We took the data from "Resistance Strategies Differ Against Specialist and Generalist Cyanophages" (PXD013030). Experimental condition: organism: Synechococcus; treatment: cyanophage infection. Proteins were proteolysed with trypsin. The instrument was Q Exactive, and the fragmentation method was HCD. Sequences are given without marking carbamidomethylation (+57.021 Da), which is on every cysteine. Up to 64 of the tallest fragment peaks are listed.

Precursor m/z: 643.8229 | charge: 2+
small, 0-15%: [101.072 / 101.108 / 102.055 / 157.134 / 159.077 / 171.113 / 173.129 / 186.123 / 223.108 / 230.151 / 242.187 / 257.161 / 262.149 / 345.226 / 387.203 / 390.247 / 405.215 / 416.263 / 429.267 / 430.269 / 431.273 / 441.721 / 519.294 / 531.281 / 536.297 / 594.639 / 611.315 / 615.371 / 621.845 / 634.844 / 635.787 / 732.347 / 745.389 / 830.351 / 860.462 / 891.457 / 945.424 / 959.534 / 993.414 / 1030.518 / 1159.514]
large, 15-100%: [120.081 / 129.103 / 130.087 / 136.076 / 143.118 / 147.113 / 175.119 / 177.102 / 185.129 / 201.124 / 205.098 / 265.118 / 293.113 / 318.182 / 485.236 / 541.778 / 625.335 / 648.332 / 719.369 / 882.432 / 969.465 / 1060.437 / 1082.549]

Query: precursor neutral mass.
It is 1285.631 Da, since (m/z − 1.00728) × 2 gives that value.

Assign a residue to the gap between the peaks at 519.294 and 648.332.
Gap 129.038: glutamate (E), residue mass 129.043.

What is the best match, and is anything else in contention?
GFISYAEESRK
Est. probability: 99%

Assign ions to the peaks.
mz,ion
147.11,y1 +K
390.25,y3 +SR
519.29,y4 +E
648.33,y5 +E
719.37,y6 +A
882.43,y7 +Y
441.72,y7²⁺
969.47,y8 +S
485.24,y8²⁺
1082.55,y9 +I
541.78,y9²⁺
205.10,b2 +GF
318.18,b3 +I
405.22,b4 +S
129.10,y1-H2O
130.09,y1-NH3
387.20,b4-H2O
177.10,a2
173.13,internal-IS-CO
201.12,internal-IS
101.11,immonium K
102.06,immonium E
120.08,immonium F
136.08,immonium Y

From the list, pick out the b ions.
b2, b3 and b4.

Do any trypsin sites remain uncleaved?
1 (after R10).

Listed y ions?
y1, y3, y4, y5, y6, y7, y8 and y9.